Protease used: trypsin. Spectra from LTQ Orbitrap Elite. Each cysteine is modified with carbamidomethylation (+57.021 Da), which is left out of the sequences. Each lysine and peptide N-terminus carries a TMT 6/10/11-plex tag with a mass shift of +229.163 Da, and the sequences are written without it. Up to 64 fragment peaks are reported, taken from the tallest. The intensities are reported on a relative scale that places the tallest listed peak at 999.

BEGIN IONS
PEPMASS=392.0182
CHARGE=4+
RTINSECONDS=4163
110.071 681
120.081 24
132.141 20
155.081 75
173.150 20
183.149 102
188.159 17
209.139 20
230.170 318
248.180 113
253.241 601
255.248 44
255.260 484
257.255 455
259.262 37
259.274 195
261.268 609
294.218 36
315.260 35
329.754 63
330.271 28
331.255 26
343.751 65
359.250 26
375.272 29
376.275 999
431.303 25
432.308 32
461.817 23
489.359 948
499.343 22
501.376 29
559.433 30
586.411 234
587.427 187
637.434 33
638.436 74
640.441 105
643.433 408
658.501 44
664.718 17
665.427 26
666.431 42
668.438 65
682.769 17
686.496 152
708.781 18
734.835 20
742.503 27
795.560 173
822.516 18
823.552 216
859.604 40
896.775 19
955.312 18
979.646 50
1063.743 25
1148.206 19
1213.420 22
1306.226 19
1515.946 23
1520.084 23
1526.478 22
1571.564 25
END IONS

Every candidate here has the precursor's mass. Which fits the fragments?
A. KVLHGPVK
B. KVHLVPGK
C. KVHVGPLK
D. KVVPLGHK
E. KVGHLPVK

KVHVGPLK (C). For the b and y ions, the match counts are 5 for A, 7 for B, 12 for C, 5 for D and 5 for E.

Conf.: 99%
Fragment assignments:
| m/z | ion |
|---|---|
| 376.28 | y1 |
| 489.36 | y2 |
| 586.41 | y3 |
| 643.43 | y4 |
| 742.50 | y5 |
| 587.43 | b1 |
| 294.22 | b1 2+ |
| 686.50 | b2 |
| 343.75 | b2 2+ |
| 823.55 | b3 |
| 461.82 | b4 2+ |
| 979.65 | b5 |
| 359.25 | y1-NH3 |
| 559.43 | a1 |
| 658.50 | a2 |
| 795.56 | a3 |
| 155.08 | GP internal |
| 110.07 | imm. H |
| 230.17 | tag ion |